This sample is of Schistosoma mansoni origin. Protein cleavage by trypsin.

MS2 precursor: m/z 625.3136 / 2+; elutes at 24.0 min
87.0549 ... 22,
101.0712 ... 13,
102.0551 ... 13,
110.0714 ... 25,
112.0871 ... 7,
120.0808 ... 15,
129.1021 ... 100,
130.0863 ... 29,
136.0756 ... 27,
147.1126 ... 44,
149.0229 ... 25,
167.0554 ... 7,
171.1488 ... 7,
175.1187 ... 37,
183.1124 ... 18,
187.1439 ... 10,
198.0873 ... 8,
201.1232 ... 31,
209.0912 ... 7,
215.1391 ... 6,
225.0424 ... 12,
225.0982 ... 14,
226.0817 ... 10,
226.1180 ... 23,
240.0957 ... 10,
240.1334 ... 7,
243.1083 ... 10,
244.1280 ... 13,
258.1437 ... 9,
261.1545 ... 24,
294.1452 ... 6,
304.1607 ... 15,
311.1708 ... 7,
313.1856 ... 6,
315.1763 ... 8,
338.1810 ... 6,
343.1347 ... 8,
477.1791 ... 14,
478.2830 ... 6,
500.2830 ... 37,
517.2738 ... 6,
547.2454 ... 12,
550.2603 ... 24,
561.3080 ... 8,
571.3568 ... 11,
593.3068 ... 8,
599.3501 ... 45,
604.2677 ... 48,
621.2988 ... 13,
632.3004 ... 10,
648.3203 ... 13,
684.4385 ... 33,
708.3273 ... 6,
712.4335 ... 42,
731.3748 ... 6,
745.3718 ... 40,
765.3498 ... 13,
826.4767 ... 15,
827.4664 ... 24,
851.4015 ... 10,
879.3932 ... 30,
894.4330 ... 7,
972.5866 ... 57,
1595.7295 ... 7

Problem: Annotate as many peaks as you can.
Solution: {"y1 +K": 147.11, "y4 +NQQ": 517.27, "y5 +D": 632.30, "y6 +V": 731.37, "y7 +Y": 894.43, "b2 +QN": 243.11, "y1-H2O": 129.10, "y1-NH3": 130.09, "y2-NH3": 258.14, "b2-H2O": 225.10, "b2-NH3": 226.08, "b3-H2O": 338.18, "a1": 101.07, "imm. N": 87.05, "imm. Y": 136.08}

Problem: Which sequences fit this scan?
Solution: QNIYVDNQQK - secure, 99%

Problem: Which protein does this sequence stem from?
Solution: Putative kunitz-type protease inhibitor (A0A3Q0KFV5), residues 237 to 246.

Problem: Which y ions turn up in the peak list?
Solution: y1, y4, y5, y6 and y7.

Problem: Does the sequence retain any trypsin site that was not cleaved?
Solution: No missed sites.